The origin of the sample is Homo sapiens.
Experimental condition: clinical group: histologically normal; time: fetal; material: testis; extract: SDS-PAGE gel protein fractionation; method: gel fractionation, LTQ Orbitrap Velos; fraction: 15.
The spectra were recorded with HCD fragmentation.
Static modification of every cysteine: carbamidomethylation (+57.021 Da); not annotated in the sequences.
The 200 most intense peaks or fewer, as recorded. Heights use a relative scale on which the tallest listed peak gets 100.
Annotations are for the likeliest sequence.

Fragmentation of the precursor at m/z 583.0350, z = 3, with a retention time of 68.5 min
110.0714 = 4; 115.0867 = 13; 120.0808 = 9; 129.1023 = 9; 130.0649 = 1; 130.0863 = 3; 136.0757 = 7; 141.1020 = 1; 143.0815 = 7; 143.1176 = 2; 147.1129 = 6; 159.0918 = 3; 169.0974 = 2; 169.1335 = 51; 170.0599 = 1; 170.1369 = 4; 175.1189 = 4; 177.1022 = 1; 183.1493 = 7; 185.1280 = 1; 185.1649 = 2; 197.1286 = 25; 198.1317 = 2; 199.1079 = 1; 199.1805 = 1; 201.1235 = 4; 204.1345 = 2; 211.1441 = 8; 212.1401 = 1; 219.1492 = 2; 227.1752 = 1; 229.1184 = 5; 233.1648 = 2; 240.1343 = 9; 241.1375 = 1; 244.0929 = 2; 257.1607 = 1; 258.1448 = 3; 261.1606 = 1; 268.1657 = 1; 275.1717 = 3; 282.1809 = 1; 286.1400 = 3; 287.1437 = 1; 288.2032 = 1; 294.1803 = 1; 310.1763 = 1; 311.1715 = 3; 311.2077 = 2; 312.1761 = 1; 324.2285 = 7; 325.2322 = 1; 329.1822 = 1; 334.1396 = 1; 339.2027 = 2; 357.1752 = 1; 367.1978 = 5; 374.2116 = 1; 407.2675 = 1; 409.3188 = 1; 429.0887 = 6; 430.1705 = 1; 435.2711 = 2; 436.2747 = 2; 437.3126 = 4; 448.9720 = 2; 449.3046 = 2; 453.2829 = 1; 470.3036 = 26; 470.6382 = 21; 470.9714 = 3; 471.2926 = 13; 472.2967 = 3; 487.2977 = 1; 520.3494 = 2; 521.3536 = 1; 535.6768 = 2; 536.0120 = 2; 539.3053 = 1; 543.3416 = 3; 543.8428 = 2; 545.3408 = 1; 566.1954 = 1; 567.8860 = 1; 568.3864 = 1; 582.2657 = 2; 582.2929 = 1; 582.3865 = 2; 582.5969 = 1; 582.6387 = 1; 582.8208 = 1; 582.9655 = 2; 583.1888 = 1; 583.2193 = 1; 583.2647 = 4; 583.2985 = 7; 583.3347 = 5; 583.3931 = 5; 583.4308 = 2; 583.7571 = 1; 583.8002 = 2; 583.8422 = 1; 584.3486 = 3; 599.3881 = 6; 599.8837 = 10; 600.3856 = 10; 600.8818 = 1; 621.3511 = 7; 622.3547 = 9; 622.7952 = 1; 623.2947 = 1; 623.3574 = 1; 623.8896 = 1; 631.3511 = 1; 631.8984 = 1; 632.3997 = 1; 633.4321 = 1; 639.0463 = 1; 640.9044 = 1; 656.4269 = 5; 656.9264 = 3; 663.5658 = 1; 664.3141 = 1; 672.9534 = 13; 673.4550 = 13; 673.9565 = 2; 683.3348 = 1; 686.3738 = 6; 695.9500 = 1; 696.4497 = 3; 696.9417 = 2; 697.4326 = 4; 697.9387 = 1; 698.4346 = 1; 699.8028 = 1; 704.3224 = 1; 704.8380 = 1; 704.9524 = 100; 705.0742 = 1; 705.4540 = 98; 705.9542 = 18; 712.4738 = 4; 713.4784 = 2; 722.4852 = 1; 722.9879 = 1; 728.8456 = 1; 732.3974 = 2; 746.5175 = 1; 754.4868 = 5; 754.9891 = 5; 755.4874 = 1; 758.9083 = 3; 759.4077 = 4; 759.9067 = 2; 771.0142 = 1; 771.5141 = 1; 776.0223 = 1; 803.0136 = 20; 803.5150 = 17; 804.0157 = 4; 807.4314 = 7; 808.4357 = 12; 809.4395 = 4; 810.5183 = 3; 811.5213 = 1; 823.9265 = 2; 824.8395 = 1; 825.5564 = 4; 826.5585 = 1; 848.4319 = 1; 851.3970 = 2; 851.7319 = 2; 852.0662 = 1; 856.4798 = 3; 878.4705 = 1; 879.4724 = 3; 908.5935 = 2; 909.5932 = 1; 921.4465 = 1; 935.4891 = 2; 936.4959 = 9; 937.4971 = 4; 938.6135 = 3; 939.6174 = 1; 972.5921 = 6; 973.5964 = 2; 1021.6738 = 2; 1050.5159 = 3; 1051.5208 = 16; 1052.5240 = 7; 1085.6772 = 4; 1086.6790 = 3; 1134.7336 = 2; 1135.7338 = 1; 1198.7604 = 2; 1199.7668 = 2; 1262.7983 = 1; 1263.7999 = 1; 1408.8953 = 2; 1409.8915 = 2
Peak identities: y1 at 147.1129, y2 at 275.1717, y4 at 471.2926, y5 at 599.3881, y6 at 712.4738, y7 at 825.5564, y8 at 972.5921, y9 at 1085.6772, y9^2 at 543.3416, y10 at 1198.7604, y10^2 at 599.8837, y11^2 at 656.4269, y12 at 1408.8953, y12^2 at 704.9524, y13^2 at 754.4868, y14^2 at 803.0136, y14^3 at 535.6768, b2 at 143.0815, b3 at 240.1343, b4 at 339.2027, y1-18 at 129.1023, y1-17 at 130.0863, y2-18 at 257.1607, y2-17 at 258.1448, y4-18 at 453.2829, y8-64 at 908.5935, y9-64 at 1021.6738, y10-64^2 at 567.8860, y12-64^2 at 672.9534, y13-64^2 at 722.4852, y14-64^2 at 771.0142, a2 at 115.0867, a3 at 212.1401, a4 at 311.2077, internal APV at 268.1657, internal PVP at 294.1803, internal PLL at 324.2285, internal LLM[Oxidation] at 374.2116, internal PVPL at 407.2675, internal PLLL at 437.3126, internal LLLM[Oxidation] at 487.2977, internal PVPLL at 520.3494, internal PLLLM[Oxidation] at 584.3486, internal PVPLLL at 633.4321, internal PLLLM[Oxidation]I at 697.4326, b3 M+1 at 241.1375, internal PLL M+1 at 325.2322, y4 M+1 at 472.2967, internal PVPLL M+1 at 521.3536, y14^3 M+1 at 536.0120, y9^2 M+1 at 543.8428, y10-64^2 M+1 at 568.3864, y10^2 M+1 at 600.3856, y10^2 M+2 at 600.8818, y11^2 M+1 at 656.9264, y12-64^2 M+1 at 673.4550, y12-64^2 M+2 at 673.9565, internal PLLLM[Oxidation]I M+1 at 698.4346, y12^2 M+1 at 705.4540, y12^2 M+2 at 705.9542, y6 M+1 at 713.4784, y13-64^2 M+1 at 722.9879, y13^2 M+1 at 754.9891, y13^2 M+2 at 755.4874, y14-64^2 M+1 at 771.5141, y14^2 M+1 at 803.5150, y14^2 M+2 at 804.0157, y7 M+1 at 826.5585, y8-64 M+1 at 909.5932, y8 M+1 at 973.5964, y9 M+1 at 1086.6790, y10 M+1 at 1199.7668, y12 M+1 at 1409.8915
Peptide candidates:
1) AAPVPLLLM[Oxidation]ILKPVQK, 0.99
Calculated mass: 1746.0841 Da | Source protein: Metalloendopeptidase OMA1, mitochondrial (OMA1, Q96E52) | Measured neutral mass: 1746.083 Da | Order taken from the database: P13-V14